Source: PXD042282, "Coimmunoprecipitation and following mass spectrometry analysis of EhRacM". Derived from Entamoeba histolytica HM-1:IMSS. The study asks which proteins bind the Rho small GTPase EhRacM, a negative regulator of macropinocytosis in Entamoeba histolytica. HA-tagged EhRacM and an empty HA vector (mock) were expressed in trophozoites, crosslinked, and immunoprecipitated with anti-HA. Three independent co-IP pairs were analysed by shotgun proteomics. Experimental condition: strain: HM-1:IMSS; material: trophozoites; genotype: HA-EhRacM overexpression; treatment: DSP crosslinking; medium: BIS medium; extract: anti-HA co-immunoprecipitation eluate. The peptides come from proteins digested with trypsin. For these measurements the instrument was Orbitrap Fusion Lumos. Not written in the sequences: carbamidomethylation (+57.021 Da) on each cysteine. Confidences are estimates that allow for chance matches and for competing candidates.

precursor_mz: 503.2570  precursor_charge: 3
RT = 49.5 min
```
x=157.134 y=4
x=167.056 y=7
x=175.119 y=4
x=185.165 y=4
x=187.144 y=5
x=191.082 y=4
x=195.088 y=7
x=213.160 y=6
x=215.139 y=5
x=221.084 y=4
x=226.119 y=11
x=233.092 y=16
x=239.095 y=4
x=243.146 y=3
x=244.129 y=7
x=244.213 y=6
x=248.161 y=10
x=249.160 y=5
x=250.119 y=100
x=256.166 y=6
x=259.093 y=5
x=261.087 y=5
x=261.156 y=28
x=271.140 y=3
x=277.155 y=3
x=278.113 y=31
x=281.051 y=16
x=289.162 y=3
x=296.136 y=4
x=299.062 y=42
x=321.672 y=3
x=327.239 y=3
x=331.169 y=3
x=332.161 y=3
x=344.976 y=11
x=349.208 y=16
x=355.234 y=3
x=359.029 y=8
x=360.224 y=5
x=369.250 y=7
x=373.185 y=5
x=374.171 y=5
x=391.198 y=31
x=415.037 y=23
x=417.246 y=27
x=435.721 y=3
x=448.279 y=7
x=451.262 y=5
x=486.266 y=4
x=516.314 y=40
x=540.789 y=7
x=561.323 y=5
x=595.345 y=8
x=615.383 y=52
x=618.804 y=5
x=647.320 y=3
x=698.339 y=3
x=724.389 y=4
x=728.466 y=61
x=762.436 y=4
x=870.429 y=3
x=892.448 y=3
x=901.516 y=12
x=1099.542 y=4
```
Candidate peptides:
  LTGHNFNEFVTTK (prob. 90%)
PTMs: none
Formula: C68H102N18O21
Monoisotopic mass: 1506.7467 Da
Cleavages seen: 8 of 12
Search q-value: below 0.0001
Protein match: protein disulfide-isomerase (EHI_110350, C4LU87)
Observed mass: 1506.749 Da
Annotation:
```
x=157.134 y=4 unassigned
x=167.056 y=7 unassigned
x=175.119 y=4 unassigned
x=185.165 y=4 unassigned
x=187.144 y=5 a2
x=191.082 y=4 unassigned
x=195.088 y=7 unassigned
x=213.160 y=6 unassigned
x=215.139 y=5 b2
x=221.084 y=4 unassigned
x=226.119 y=11 unassigned
x=233.092 y=16 unassigned
x=239.095 y=4 unassigned
x=243.146 y=3 unassigned
x=244.129 y=7 unassigned
x=244.213 y=6 unassigned
x=248.161 y=10 y2
x=249.160 y=5 unassigned
x=250.119 y=100 unassigned
x=256.166 y=6 unassigned
x=259.093 y=5 unassigned
x=261.087 y=5 unassigned
x=261.156 y=28 unassigned
x=271.140 y=3 unassigned
x=277.155 y=3 unassigned
x=278.113 y=31 unassigned
x=281.051 y=16 unassigned
x=289.162 y=3 unassigned
x=296.136 y=4 unassigned
x=299.062 y=42 unassigned
x=321.672 y=3 unassigned
x=327.239 y=3 unassigned
x=331.169 y=3 unassigned
x=332.161 y=3 unassigned
x=344.976 y=11 unassigned
x=349.208 y=16 y3
x=355.234 y=3 unassigned
x=359.029 y=8 unassigned
x=360.224 y=5 unassigned
x=369.250 y=7 unassigned
x=373.185 y=5 unassigned
x=374.171 y=5 unassigned
x=391.198 y=31 unassigned
x=415.037 y=23 unassigned
x=417.246 y=27 unassigned
x=435.721 y=3 unassigned
x=448.279 y=7 y4
x=451.262 y=5 unassigned
x=486.266 y=4 unassigned
x=516.314 y=40 unassigned
x=540.789 y=7 unassigned
x=561.323 y=5 unassigned
x=595.345 y=8 y5
x=615.383 y=52 unassigned
x=618.804 y=5 y10^2
x=647.320 y=3 y11^2
x=698.339 y=3 unassigned
x=724.389 y=4 y6
x=728.466 y=61 unassigned
x=762.436 y=4 unassigned
x=870.429 y=3 unassigned
x=892.448 y=3 unassigned
x=901.516 y=12 unassigned
x=1099.542 y=4 y9
```
Likely interfering peptide: NYLVVGVNK/2 at m/z 503.29, with y2 261.156, b2 278.113, y3 360.224, b3 391.198, y4 417.246, y5 516.314, y6 615.383, y7 728.466